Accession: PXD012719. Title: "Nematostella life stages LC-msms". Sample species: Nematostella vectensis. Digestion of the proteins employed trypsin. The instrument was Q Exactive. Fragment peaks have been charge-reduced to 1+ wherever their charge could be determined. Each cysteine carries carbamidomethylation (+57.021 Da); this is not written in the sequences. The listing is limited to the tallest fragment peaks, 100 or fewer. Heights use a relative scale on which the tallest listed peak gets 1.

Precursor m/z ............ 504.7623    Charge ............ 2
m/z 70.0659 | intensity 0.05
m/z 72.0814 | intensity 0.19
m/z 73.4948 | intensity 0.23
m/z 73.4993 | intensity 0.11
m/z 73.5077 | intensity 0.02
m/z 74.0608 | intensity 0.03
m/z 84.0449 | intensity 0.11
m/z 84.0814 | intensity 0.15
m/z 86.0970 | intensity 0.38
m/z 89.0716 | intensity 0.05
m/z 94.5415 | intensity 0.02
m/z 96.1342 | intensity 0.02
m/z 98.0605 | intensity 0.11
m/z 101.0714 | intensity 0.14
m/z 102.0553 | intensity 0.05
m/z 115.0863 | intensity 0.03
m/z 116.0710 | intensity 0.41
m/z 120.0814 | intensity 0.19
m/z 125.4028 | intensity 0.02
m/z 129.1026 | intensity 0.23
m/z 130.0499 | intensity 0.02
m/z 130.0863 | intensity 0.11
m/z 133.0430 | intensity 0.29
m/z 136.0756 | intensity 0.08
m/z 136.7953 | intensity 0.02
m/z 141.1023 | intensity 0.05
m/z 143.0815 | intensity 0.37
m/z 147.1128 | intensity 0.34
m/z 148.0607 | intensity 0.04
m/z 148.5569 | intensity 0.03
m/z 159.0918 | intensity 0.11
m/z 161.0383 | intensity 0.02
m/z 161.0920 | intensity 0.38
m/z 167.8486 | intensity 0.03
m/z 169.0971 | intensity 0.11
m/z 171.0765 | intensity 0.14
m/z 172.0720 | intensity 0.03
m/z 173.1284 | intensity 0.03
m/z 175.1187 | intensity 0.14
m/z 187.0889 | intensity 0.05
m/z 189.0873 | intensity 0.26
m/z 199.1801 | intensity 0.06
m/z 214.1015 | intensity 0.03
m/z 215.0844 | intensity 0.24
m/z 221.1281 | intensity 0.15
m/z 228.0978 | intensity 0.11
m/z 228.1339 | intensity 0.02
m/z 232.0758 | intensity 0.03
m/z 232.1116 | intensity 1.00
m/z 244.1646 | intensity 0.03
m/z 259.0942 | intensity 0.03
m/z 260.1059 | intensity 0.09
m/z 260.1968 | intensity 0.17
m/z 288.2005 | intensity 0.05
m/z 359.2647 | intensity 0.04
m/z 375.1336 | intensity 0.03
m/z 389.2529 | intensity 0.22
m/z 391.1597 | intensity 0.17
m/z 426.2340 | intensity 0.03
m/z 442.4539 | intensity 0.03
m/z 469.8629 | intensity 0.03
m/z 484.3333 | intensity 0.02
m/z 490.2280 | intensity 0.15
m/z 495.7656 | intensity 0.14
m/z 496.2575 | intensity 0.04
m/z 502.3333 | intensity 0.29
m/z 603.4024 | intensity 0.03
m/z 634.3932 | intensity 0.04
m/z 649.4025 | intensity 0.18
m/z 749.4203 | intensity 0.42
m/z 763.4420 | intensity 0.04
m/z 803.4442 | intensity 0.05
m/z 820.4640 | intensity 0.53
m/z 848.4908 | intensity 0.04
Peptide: CVDFQVLK 99%
Modified residues: only the fixed ones
Molecular formula: C45H73N11O13S
Calculated mass: 1007.5110 Da
Precursor error: -0.9 ppm
Explained intensity: 44%
Protein: DNA replication licensing factor MCM5 (NEMVEDRAFT_v1g238608, A7RIT1)
Location: 217-224
Species: Nematostella vectensis
Neutral mass: 1007.510 Da
Explained peaks: y1 +K 147.1128, y2 +L 260.1968, y3 +V 359.2647, y4++ +Q 244.1646, y5 +F 634.3932, y6 +D 749.4203, y7 +V 848.4908, b2 +CV 260.1059, b3 +D 375.1336, y1-H2O 129.1026, y1-NH3 130.0863, a1 133.0430, a2 232.1116, int. DFQ 391.1597, int. VDFQ 490.2280, Imm-V 72.0814, Imm-Q-NH3 84.0449, Imm-K-NH3 84.0814, Imm-L/I 86.0970, Imm-Q 101.0714, Imm-F 120.0814